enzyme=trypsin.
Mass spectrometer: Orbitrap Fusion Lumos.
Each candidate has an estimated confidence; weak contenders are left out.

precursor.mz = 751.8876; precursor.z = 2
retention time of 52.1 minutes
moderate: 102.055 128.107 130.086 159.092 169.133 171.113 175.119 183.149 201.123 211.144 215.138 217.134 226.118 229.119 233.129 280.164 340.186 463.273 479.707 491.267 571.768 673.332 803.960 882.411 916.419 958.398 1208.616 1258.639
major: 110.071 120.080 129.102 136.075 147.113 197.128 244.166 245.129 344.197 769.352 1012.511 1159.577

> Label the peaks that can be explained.
y1+ +K = 147.113 | y2+ +P = 244.166 | y5+ +WQD = 673.332 | y8+ +PLE = 1012.511 | y9+ +F = 1159.577 | y10+ +V = 1258.639 | b2+ +FP = 245.129 | b3+ +V = 344.197 | b4+ +F = 491.267 | y1-H2O+ = 129.102 | y1-NH3+ = 130.086 | a2+ = 217.134 | a4+ = 463.273 | int. PV-CO = 169.133 | int. PL-CO = 183.149 | int. PV = 197.128 | int. PL = 211.144 | int. PLE = 340.186 | int. PLEWQD = 769.352 | imm E = 102.055 | imm F = 120.080 | imm W = 159.092

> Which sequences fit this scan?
{"FPVFPLEWQDPK": 0.99}

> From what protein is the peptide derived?
Glutamate--tRNA ligase (gltX, A0A2A6EF76), residues 271 to 282.